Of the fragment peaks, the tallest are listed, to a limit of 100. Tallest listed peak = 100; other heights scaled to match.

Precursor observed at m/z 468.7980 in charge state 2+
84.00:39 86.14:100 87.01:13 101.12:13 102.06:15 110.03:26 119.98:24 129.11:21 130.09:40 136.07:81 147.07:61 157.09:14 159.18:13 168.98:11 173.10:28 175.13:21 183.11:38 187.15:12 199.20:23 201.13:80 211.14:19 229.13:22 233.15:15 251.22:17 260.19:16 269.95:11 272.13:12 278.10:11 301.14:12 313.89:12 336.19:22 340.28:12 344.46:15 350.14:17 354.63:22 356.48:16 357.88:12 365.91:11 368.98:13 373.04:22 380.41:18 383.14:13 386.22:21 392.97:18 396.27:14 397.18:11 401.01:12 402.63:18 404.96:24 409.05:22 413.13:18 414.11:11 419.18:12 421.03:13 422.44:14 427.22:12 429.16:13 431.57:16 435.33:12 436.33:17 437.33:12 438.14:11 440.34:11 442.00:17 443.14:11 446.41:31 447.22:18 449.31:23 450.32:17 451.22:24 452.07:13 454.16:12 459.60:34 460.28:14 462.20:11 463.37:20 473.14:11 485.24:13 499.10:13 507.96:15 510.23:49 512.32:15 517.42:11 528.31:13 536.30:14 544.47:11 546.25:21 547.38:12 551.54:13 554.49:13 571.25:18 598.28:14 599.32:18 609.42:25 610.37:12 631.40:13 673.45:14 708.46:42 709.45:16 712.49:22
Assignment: EVVVHLLK
Reliability: 0.99
PTMs: none; Formula: C44H77N11O11; Theoretical neutral mass: 935.5804 Da; Precursor error: +1.1 ppm; Bonds covered: 5 of 7; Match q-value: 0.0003; From protein: Probable E3 ubiquitin-protein ligase HERC4 (HERC4, Q5GLZ8); Residues: 565-572; Protein's organism: Homo sapiens; Neutral mass: 935.581 Da
Peak assignments: 86.14 immonium L/I | 102.06 a1 | 110.03 immonium H | 129.11 y1-H2O | 130.09 y1-NH3 | 147.07 y1 | 201.13 a2 | 229.13 b2 | 260.19 y2 | 427.22 b4 | 459.60 precursor-H2O++ | 510.23 y4 | 546.25 b5-H2O | 609.42 y5 | 610.37 y5 M+1 | 708.46 y6 | 709.45 y6 M+1

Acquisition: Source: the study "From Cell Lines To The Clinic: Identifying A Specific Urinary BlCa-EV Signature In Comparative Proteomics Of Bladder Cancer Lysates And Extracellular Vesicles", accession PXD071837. Sampled organism(s): Homo sapiens. The proteins were cleaved with trypsin. Fragmentation was carried out by HCD, with Orbitrap Eclipse as the instrument. MS2 resolution: low (0.5 m/z tolerance).